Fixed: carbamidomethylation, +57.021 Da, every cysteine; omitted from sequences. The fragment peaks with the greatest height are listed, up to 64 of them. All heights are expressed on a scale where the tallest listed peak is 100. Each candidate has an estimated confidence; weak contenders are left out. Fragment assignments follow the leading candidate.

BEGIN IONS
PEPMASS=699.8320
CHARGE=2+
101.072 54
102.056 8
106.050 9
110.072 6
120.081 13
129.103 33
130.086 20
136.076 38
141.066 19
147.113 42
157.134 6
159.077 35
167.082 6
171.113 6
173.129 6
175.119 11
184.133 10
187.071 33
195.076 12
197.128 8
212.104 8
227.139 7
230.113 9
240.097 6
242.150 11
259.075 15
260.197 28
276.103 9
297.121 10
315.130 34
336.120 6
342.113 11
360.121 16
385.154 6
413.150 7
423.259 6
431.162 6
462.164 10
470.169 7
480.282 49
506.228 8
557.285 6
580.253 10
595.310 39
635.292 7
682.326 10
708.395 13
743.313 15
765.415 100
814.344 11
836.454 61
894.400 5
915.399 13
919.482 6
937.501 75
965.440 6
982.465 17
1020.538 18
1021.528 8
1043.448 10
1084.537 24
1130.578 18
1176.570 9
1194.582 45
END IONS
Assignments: 765.415 y7; 937.501 y9; 836.454 y8; 101.072 Q immonium; 480.282 y4; 1194.582 y11-H2O; 147.113 y1; 595.310 y5; 136.076 Y immonium; 159.077 a2; 315.130 b3; 129.103 y1-H2O; 187.071 b2; 260.197 y2; 1084.537 y10; 130.086 y1-NH3; 1020.538 y10-CH4SO; 708.395 y6; 242.150 internal AGL; 462.164 b4; 297.121 b3-H2O; 230.113 internal TAG; 276.103 internal QM[Oxidation]; 212.104 internal TAG-H2O; 102.056 E immonium; 423.259 y3; 336.120 internal DGY; 171.113 internal GL; 919.482 y9-H2O
Best match: GEQM[Oxidation]TAGLDGYIK
Certainty: very high
Chemical formula: C59H95N15O22S | Calculated monoisotopic mass: 1397.6497 Da | Intensity explained: 71% | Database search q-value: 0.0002 | Species: Trypanosoma brucei | Precursor neutral mass: 1397.649 Da | Order not shown by the fragments: G1-E2

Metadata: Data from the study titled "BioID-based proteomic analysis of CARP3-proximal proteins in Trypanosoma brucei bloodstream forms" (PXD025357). The sample was taken from Trypanosoma brucei. Conditions of this sample: material: cells; time: bloodstream form. Digestion enzyme: trypsin. What were the spectra measured on? Q Exactive. Where isotope peaks gave a fragment's charge, it was converted to its singly charged m/z.